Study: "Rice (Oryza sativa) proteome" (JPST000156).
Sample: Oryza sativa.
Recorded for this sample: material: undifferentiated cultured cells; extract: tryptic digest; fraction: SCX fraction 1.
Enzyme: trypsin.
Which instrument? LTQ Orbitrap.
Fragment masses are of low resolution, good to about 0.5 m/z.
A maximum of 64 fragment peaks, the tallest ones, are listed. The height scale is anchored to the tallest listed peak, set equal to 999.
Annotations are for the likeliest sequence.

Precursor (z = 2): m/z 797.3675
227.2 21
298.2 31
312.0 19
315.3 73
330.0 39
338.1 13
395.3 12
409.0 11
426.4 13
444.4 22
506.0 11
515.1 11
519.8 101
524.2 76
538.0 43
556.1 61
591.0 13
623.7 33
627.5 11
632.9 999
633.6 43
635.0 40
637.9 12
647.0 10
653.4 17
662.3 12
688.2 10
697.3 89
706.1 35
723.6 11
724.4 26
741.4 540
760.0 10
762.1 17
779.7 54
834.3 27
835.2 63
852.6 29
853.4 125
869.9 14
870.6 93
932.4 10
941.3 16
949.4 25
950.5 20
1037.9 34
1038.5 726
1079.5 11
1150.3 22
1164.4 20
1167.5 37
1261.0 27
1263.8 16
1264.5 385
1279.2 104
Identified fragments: 315.3 y3 +PAK | 444.4 y4 +E | 741.4 y7 +PEA | 870.6 y8 +E | 1038.5 y10 +PA | 519.8 y10++ | 1167.5 y11 +E | 1264.5 y12 +P | 632.9 y12++ | 697.3 y13++ +E | 330.0 b3 +EAE | 556.1 b5 +PE | 853.4 b8 +PAE | 1079.5 b10 +PE | 1150.3 b11 +A | 1279.2 b12 +E | 298.2 y3-NH3 | 852.6 y8-H2O | 623.7 y12-H2O++ | 538.0 b5-H2O | 835.2 b8-H2O
Putative IDs:
  EAEPEPAEPEAEPAK | confident
Molecular formula: C68H104N16O28
Theoretical neutral mass: 1592.7206 Da
Explained intensity: 83%
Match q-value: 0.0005
From protein: Os09g0484200 protein (Os09g0484200, Q0J0T7)
Location: 76-90
Precursor neutral mass: 1592.720 Da